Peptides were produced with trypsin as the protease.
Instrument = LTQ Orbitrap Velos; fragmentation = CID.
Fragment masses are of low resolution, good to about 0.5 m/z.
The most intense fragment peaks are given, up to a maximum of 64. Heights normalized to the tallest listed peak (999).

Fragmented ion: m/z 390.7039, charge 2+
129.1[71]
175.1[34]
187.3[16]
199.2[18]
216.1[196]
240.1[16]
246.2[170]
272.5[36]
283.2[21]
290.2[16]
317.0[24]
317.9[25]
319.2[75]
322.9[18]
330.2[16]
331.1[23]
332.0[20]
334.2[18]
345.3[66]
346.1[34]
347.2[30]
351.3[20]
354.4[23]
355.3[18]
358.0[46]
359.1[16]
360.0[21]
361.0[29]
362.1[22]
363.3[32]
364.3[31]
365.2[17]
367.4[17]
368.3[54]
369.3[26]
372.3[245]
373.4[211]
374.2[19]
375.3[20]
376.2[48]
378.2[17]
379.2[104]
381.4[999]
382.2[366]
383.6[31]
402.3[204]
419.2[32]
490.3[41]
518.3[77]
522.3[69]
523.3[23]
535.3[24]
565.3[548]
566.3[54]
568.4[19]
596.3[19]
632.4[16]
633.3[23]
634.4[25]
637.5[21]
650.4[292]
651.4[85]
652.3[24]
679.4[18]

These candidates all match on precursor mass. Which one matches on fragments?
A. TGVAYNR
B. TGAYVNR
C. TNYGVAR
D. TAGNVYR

C, sequence TNYGVAR. Matched ions (b and y): 3 for A, 2 for B, 10 for C and 2 for D.

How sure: high, 99%
Explained peaks: 175.1 is y1 | 216.1 is b2 | 246.2 is y2 | 345.3 is y3 | 379.2 is b3 | 381.4 is precursor-H2O++ | 402.3 is y4 | 419.2 is b4-NH3 | 518.3 is b5-NH3 | 535.3 is b5 | 565.3 is y5 | 566.3 is y5 13C